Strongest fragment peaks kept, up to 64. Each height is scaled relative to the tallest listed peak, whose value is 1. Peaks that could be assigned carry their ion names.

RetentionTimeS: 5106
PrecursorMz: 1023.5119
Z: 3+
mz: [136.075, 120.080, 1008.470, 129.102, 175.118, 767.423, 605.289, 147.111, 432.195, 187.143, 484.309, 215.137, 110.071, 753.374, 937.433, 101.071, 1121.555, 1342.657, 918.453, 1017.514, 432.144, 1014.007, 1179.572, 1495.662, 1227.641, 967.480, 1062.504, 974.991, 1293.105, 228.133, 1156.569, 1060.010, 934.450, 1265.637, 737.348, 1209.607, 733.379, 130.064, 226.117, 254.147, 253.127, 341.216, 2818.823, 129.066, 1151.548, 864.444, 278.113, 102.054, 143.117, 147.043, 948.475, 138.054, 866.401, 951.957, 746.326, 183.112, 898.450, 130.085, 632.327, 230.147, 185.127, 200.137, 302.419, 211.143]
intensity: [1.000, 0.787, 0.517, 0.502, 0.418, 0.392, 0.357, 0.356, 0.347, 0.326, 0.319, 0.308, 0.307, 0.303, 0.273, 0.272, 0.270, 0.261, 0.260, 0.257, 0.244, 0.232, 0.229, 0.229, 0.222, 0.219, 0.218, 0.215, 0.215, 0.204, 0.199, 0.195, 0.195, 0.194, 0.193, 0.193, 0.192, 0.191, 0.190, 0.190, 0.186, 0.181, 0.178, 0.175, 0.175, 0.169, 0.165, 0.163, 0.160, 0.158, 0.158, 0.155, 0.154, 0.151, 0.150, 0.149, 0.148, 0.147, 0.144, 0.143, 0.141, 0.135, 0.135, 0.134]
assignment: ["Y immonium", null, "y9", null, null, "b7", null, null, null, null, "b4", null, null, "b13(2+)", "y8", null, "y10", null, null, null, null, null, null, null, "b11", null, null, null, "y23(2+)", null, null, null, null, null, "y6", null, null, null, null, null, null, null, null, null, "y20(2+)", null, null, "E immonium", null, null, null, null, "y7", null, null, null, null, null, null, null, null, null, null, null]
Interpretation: KLELPADPSYLYDVDDIIAAEGSM(ox)KGK(gg) - low; alternatively KLELPADPSYLYDVDDIIAAEGSM(ox)K(gg)GK - very low
Same sequence; the site is what is uncertain.
Protein: Protein NRT1/ PTR FAMILY 6.3 (NPF6.3, Q05085) | Location: 267-293 | Taxon: Arabidopsis thaliana | Precursor neutral mass: 3067.514 Da

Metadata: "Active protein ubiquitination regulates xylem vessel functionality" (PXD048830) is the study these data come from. Sample organism: Arabidopsis thaliana. Urea lysis, filter-aided trypsin digestion, K-ε-GG immunoaffinity enrichment of ubiquitinated peptides, label-free; EASY-nLC 1200 C18 115 min gradient, Q Exactive Plus, data-dependent TOP15. Experimental condition: material: seedling; treatment: dexamethasone (DEX); dose: 10 uM; time: 6 h; medium: Murashige and Skoog medium; extract: ubiquitin remnant (K-ε-GG) peptide immunoprecipitation. The protease here was trypsin. Instrument: Q Exactive Plus; fragmentation: HCD.